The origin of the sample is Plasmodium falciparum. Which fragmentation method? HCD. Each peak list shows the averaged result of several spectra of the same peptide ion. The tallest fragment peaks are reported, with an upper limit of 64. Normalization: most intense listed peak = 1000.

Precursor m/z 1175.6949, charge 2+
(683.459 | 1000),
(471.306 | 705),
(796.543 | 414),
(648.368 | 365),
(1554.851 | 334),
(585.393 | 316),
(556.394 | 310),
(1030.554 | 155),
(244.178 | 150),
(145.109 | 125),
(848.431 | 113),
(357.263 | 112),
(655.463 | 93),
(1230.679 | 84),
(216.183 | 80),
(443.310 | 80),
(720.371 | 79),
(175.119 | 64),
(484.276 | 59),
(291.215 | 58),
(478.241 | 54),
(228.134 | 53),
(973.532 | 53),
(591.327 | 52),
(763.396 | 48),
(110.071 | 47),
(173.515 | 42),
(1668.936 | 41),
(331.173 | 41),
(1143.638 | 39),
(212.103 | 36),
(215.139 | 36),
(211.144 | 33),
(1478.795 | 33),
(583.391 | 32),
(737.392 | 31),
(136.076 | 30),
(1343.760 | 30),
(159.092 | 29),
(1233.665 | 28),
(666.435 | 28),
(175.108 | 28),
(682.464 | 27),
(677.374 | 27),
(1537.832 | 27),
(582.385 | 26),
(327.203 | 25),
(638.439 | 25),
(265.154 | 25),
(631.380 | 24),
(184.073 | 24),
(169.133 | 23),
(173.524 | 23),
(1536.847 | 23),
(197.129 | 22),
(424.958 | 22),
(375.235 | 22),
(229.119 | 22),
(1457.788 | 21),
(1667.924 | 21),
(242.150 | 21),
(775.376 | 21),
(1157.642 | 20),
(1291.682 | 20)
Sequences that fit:
#1 [iTRAQ4plex]-VLNLVLPNLSLGPIDSSVLSR (confident)
Chemical formula: C103[13C]3H184N27[15N]O31
Monoisotopic mass: 2349.3753 Da
Explained intensity: 71%
Bond coverage: 15 of 20
Order not shown by the fragments: L4-V5, P13-I14, S16-V18, L19-S20
Annotated peaks: [(145.109, "tag ion"), (175.119, "y1"), (211.144, "int(LP)"), (212.103, "int(PN)"), (216.183, "a1"), (228.134, "int(LN)"), (229.119, "int(ID)"), (244.178, "b1"), (327.203, "int(NLV)"), (357.263, "b2"), (375.235, "y3"), (443.310, "a3"), (471.306, "b3"), (648.368, "y6"), (655.463, "a5"), (666.435, "b5-NH3"), (683.459, "b5"), (763.396, "y7"), (796.543, "b6"), (973.532, "y9"), (1030.554, "y10"), (1143.638, "y11"), (1230.679, "y12"), (1343.760, "y13"), (1457.788, "y14"), (1536.847, "y15-H2O"), (1537.832, "y15-NH3"), (1554.851, "y15"), (1667.924, "y16"), (1668.936, "y16 M+1")]